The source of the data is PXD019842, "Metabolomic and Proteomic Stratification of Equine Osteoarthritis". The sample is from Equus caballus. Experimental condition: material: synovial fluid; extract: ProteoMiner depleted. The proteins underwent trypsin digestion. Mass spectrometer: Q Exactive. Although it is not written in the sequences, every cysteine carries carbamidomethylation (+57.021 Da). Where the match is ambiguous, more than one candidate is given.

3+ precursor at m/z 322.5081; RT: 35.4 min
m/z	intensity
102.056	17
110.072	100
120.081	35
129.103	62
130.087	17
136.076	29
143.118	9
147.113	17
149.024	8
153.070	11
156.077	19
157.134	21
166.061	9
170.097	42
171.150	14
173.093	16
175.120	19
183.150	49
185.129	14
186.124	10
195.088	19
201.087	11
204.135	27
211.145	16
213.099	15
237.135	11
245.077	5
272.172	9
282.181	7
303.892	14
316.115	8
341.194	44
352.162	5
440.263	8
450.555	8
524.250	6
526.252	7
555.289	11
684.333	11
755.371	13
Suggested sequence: PLAEDVHGK (99%)
Modified residues: none
Precursor error: +4.8 ppm
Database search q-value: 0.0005
Cleavage: one end was not made by the enzyme
Identified fragments:
imm. H 110.072
y1-18 129.103
a2 183.150
y3 341.194
y2 204.135
internal LA-28 157.134
internal HG 195.088
y1 147.113
y1-17 130.087
imm. E 102.056
b2 211.145
internal AE-28 173.093
internal LA 185.129
y7 755.371
y5 555.289
internal AE 201.087
y6 684.333
internal VH 237.135
y2-18 186.124
y4 440.263
internal AED 316.115
b3 282.181
b5 526.252
internal DVH 352.162
internal ED 245.077